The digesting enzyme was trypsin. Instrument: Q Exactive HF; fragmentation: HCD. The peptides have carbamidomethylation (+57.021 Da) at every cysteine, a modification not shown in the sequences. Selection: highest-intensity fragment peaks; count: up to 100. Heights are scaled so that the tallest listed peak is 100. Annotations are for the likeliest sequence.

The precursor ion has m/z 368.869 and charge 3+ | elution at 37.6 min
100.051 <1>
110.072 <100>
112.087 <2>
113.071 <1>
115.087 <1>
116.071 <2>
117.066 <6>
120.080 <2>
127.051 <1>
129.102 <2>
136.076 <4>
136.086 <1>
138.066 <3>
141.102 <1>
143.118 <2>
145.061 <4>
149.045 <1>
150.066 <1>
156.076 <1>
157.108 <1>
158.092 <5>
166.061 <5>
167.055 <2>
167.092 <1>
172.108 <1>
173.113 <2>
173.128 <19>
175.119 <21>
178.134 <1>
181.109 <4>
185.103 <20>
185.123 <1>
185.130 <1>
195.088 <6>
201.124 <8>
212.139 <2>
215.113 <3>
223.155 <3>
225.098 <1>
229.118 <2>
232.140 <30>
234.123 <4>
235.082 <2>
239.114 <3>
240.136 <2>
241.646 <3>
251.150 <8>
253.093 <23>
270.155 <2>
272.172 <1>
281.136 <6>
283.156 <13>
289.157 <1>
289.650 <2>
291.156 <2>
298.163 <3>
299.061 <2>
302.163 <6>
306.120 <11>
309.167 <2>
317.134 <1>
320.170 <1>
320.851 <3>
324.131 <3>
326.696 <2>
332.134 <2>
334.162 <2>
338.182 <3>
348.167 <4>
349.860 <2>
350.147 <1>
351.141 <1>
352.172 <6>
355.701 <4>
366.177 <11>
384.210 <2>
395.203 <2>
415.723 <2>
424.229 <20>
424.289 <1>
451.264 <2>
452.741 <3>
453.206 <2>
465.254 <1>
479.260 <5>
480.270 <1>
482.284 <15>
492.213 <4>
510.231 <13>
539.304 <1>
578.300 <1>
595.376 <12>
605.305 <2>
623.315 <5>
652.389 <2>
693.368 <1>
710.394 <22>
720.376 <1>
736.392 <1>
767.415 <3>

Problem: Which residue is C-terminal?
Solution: That is arginine (R).

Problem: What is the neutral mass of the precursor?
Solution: Applying (m/z − 1.00728) × 3 yields 1103.585 Da.

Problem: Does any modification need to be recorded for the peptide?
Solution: No modifications to list.

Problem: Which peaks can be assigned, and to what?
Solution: 175.119 = y1 +R, 539.304 = y4 +INH, 270.155 = y4²⁺, 652.389 = y5 +L, 326.696 = y5²⁺, 229.118 = b2 +EV, 366.177 = b3 +H, 453.206 = b4 +S, 157.108 = y1-H2O, 158.092 = y1-NH3, 348.167 = b3-H2O, 201.124 = a2, 338.182 = a3, 451.264 = int(HSLI), 110.072 = immonium H, 112.087 = immonium R-NH3

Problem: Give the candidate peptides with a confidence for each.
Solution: {"EVHSLINHR": 0.90}

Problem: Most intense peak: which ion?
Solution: Assignment for m/z 110.072: immonium H, i.e. the immonium ion of histidine.

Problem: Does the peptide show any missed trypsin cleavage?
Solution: None were missed.